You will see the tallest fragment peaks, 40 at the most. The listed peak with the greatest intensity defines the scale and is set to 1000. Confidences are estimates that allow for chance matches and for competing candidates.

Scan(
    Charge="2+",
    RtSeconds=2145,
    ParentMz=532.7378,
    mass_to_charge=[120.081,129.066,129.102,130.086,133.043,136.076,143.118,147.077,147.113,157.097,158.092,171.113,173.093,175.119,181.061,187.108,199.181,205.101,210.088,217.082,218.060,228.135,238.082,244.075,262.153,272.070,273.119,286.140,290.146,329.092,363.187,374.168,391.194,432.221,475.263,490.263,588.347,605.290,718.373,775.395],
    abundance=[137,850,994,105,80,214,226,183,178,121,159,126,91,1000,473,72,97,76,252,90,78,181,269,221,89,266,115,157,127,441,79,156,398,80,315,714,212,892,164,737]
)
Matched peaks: 175.119 = y1, 290.146 = y2, 391.194 = y3, 490.263 = y4, 605.290 = y5, 718.373 = y6, 775.395 = y7, 158.092 = y1-NH3, 273.119 = y2-NH3, 374.168 = y3-NH3, 272.070 = b2-H2O, 329.092 = b3-H2O, 143.118 = internal-GL-CO, 171.113 = internal-GL, 217.082 = internal-TD, 218.060 = internal-C(cam)G, 286.140 = internal-GLD, 133.043 = Imm-C(cam)
Candidate sequences:
#1 EC(cam)GLDVTDR, near certain
PTMs: carbamidomethylation on C2
Chemical formula: C41H69N13O18S
Precursor mass error: +0.6 ppm
Source protein: Isoleucine--tRNA ligase (ileS, Q73JB2)
Protein positions: 1021-1029
Species: Treponema denticola
Precursor neutral mass: 1063.461 Da
Order not shown by the fragments: E1-C2

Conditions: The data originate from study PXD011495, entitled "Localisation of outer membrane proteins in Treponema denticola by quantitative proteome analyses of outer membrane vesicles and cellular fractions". Derived from Treponema denticola ATCC 35405. Experimental condition: strain: ATCC 35405. The proteins were cleaved with trypsin. Run on Q Exactive, fragmented with HCD.